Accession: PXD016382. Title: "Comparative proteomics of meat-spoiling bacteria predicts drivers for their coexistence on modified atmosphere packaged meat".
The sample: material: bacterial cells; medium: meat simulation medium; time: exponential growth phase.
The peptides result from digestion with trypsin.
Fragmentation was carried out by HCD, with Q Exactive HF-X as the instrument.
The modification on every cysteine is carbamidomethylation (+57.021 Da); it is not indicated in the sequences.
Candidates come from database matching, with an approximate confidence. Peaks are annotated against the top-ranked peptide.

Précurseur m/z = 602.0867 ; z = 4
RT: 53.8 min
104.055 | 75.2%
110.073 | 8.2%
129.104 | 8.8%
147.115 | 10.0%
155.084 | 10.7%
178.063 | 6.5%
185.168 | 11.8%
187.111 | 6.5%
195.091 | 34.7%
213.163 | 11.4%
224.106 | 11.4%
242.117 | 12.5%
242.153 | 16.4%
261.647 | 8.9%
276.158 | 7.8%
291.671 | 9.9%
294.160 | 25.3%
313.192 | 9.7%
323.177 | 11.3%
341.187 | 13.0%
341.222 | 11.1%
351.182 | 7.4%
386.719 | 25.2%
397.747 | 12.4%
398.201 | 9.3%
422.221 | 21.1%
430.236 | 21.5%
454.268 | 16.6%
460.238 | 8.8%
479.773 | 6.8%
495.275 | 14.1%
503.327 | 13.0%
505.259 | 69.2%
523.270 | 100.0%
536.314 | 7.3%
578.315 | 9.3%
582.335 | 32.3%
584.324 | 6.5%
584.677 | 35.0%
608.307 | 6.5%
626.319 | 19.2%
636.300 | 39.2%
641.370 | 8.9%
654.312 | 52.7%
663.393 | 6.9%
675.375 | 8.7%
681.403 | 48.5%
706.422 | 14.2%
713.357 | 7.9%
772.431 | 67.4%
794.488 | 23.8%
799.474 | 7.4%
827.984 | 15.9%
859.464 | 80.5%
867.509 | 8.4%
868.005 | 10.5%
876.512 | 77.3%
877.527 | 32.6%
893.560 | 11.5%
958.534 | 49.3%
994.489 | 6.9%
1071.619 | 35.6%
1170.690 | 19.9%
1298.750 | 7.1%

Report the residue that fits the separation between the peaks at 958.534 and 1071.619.
Spacing 113.085 -> leucine or isoleucine (L/I), residue mass 113.084.

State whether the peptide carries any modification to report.
Negative.

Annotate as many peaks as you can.
104.055 -> imm. M, 110.073 -> imm. H, 129.104 -> y1-H2O, 147.115 -> y1, 155.084 -> PG internal, 185.168 -> VL-CO internal, 187.111 -> SV internal, 195.091 -> b2, 213.163 -> VL internal, 224.106 -> PGS-H2O internal, 242.117 -> PGS internal, 242.153 -> LQ internal, 276.158 -> y2, 294.160 -> b3, 341.187 -> PGSV internal, 341.222 -> VLQ internal, 351.182 -> b4, 386.719 -> y7(2+), 422.221 -> b5, 430.236 -> y8(2+), 479.773 -> y9(2+), 495.275 -> a6, 503.327 -> y4, 505.259 -> b6-H2O, 523.270 -> b6, 536.314 -> y10(2+), 582.335 -> PGSVLQ internal, 584.677 -> y17(3+), 626.319 -> a7, 636.300 -> b7-H2O, 641.370 -> y12-NH3(2+), 654.312 -> b7, 675.375 -> y6, 706.422 -> y13(2+), 772.431 -> y7, 799.474 -> y15(2+), 827.984 -> y16(2+), 859.464 -> y8, 867.509 -> y17-H2O(2+), 868.005 -> y17-NH3(2+), 876.512 -> y17(2+), 958.534 -> y9, 994.489 -> b11, 1071.619 -> y10, 1170.690 -> y11, 1298.750 -> y12

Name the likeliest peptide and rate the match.
GHVGATMPGSVLQVLVSPGDKVEK
Probability: 99%
Other possibilities: none in contention

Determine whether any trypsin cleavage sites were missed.
1, namely after K21.

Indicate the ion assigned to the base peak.
The identity of the m/z 523.270 peak is b6: the first 6 residues (GHVGAT), charge 1+.

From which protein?
Pyruvate carboxylase (CNY62_02285, A0A1D2LTM3, Brochothrix thermosphacta), residues 1076 to 1099; number of other genes with the same peptide: 1.